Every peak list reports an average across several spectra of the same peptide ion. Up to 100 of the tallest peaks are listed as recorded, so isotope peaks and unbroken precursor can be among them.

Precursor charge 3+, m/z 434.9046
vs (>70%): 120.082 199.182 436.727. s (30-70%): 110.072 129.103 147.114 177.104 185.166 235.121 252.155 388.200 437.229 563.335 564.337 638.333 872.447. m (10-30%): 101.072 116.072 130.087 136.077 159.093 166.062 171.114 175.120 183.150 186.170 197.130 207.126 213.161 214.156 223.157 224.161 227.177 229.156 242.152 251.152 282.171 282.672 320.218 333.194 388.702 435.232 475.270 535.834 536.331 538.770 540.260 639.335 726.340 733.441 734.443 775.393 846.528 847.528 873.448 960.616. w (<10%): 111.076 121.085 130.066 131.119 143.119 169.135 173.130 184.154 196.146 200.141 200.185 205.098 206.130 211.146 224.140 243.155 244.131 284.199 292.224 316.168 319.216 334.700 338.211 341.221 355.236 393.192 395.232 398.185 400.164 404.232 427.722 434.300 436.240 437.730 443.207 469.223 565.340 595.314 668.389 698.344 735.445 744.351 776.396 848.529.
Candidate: LLGFPHYAAWK
Confidence: 99%
Other candidates: n/a
Modifications: none; Monoisotopic mass: 1301.6921 Da; Bond coverage: 10 of 10; Protein match: Dipeptidyl carboxypeptidase (dcp, P24171); Order not shown by the fragments: none
Peaks accounted for: 110.072 = imm. H | 111.076 = imm. H isotope | 120.082 = imm. F | 121.085 = imm. F isotope | 129.103 = y1-H2O | 130.087 = y1-NH3 | 136.077 = imm. Y | 143.119 = int(LG-CO) | 147.114 = y1 | 159.093 = imm. W | 171.114 = int(LG) | 177.104 = int(GF-CO) | 199.182 = a2 | 200.185 = a2 isotope | 205.098 = int(GF) | 207.126 = int(PH-CO) | 227.177 = b2 | 235.121 = int(PH) | 284.199 = b3 | 316.168 = y2-NH3 | 333.194 = y2 | 388.200 = y6++ | 388.702 = y6++ isotope | 398.185 = int(PHY) | 404.232 = y3 | 436.727 = y7++ | 437.229 = y7++ isotope | 437.730 = y7++ 2nd isotope | 443.207 = int(HYAA) | 469.223 = int(PHYA) | 475.270 = y4 | 538.770 = y9++ | 540.260 = int(PHYAA) | 595.314 = y10++ | 638.333 = y5 | 639.335 = y5 isotope | 726.340 = int(PHYAAW) | 775.393 = y6 | 776.396 = y6 isotope | 872.447 = y7 | 873.448 = y7 isotope

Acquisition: Sample species: Escherichia coli. Which fragmentation method? HCD.